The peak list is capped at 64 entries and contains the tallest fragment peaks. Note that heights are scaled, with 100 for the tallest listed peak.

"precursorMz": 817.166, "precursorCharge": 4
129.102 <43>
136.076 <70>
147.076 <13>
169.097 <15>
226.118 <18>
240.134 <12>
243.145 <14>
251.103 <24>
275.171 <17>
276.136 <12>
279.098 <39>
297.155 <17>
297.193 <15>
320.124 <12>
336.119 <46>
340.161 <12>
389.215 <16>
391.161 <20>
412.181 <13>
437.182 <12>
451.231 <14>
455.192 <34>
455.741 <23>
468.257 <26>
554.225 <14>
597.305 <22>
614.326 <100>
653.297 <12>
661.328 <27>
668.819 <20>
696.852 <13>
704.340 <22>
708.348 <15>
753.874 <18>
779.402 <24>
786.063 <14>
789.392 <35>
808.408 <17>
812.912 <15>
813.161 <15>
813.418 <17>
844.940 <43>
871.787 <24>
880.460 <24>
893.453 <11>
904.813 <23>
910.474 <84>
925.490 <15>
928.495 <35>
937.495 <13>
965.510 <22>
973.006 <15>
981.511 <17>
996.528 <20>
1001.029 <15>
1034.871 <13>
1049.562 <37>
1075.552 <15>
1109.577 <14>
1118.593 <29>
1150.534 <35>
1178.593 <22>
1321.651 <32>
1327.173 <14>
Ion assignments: y1 +Q (147.076), y2 +K (275.171), y3 +N (389.215), y5 +PQ (614.326), y7 +AQ (813.418), y8 +P (910.474), y8++ (455.741), y9 +A (981.511), y10 +Q (1109.577), y12 +PD (1321.651), y12++ (661.328), y13++ +A (696.852), y16++ +PAK (844.940), y17++ +A (880.460), y19++ +AV (965.510), y20++ +A (1001.029), y21++ +P (1049.562), y25+++ (871.787), y26+++ +V (904.813), y27+++ +A (928.495), y29+++ +GF (996.528), y30+++ +D (1034.871), b2 +YD (279.098), b3 +G (336.119), b5 +FA (554.225), b6 +V (653.297), b12++ (668.819), b13++ +A (704.340), b14++ +V (753.874), b15++ +A (789.392), b19++ (973.006), b23++ (1178.593), b23+++ (786.063), y5-NH3 (597.305), y8-NH3 (893.453), b10-H2O (1150.534), a2 (251.103), prec-NH3++++ (812.912), int. PA (169.097), int. QP (226.118), int. PAA (240.134), int. NK (243.145), int. GFA (276.136), int. QAP (297.155), int. PAK (297.193), int. DGF (320.124), int. PQN (340.161), int. DGFA (391.161), int. APDQ (412.181), int. PQNK (468.257), imm. Y (136.076), prec-NH3++++ M+1 (813.161)
Peptide: YDGFAVSYKHPAAVAPAKAPDQAPAQPQNKQ
Estimated probability: 99%
Modifications: none | Elemental formula: C147H221N41O44 | Taxon: Akkermansia muciniphila

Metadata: The sample was prepared from Akkermansia muciniphila ATCC BAA-835. Recorded for this sample: strain: MucT (ATCC BAA-835); material: cells; medium: basal medium; treatment: vehicle control; time: 21 h. The digestion used trypsin. Instrument: Orbitrap Exploris 480; fragmentation: HCD.